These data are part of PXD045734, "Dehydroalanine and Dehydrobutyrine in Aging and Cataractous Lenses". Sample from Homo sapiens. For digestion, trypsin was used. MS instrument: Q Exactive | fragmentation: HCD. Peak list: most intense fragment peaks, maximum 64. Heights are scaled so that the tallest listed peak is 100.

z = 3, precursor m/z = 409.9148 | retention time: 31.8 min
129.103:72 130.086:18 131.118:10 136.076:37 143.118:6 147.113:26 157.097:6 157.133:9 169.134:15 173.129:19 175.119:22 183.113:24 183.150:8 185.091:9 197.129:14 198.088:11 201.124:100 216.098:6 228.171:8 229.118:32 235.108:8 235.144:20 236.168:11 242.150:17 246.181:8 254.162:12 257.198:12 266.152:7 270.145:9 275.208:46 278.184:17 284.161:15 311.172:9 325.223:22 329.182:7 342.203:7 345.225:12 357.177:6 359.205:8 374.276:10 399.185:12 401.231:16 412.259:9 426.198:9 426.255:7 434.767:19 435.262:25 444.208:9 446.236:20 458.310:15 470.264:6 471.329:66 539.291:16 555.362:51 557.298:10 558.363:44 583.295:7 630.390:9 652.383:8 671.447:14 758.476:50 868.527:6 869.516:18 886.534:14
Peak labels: 147.11 y1 | 275.21 y2 | 374.28 y3 | 471.33 y4 | 236.17 y4^2 | 558.36 y5 | 671.45 y6 | 758.48 y7 | 886.53 y8 | 229.12 b2 | 342.20 b3 | 470.26 b4 | 557.30 b5 | 129.10 y1-H2O | 130.09 y1-NH3 | 257.20 y2-H2O | 868.53 y8-H2O | 869.52 y8-NH3 | 434.77 y8-H2O^2 | 435.26 y8-NH3^2 | 201.12 a2 | 157.10 int(SP-CO) | 169.13 int(PV-CO) | 185.09 int(SP) | 197.13 int(PV) | 198.09 int(QS-H2O) | 216.10 int(QS) | 228.17 int(VK) | 242.15 int(IQ) | 266.15 int(SPV-H2O) | 284.16 int(SPV) | 311.17 int(IQS-H2O) | 325.22 int(PVK) | 329.18 int(IQS) | 357.18 int(N[+0.9840]IQ) | 412.26 int(SPVK) | 444.21 int(N[+0.9840]IQS)
Assignment: LN[+0.9840]IQSLSPVKK
Conf.: near certain
Elemental formula: C55H98N14O17; Theoretical neutral mass: 1226.7234 Da; Mass error: -0.7 ppm; Explained intensity: 66%; Bonds covered: 9 of 10; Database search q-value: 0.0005; Protein's organism: Homo sapiens; Order taken from the database: L1-N2